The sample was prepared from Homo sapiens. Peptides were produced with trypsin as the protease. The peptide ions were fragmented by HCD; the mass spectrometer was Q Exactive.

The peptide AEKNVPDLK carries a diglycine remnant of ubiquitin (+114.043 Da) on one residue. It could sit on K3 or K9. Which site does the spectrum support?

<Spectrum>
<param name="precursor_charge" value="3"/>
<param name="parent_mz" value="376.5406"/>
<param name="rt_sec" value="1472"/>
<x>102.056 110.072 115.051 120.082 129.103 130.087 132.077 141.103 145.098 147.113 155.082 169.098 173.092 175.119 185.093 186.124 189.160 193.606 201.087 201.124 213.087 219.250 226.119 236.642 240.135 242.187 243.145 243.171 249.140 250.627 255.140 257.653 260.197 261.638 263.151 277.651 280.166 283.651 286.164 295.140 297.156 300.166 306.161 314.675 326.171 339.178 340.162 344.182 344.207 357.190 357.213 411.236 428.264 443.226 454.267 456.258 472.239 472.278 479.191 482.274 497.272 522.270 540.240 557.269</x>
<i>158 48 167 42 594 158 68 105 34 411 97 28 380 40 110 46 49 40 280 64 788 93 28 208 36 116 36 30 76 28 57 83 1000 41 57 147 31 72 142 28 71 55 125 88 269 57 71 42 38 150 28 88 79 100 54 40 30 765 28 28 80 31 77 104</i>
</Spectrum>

Position of the modification: K3. Written out: AEK[GG]NVPDLK. The observation of y1 at 147.113, y2 at 260.197 and y4 at 472.278 is consistent with K3 and inconsistent with K9.

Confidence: high, 99%
Peaks accounted for: y1 = 147.113; y2 = 260.197; y4 = 472.278; y4++ = 236.642; b2 = 201.087; b3 = 443.226; b4 = 557.269; y1-H2O = 129.103; y1-NH3 = 130.087; y2-H2O = 242.187; y2-NH3 = 243.171; y3-H2O = 357.213; y4-H2O = 454.267; b4-NH3 = 540.240; a2 = 173.092; internal PD-CO = 185.093; internal PD = 213.087; internal PDL = 326.171; internal K[GG]N = 357.190; internal K[GG]NV = 456.258; imm E = 102.056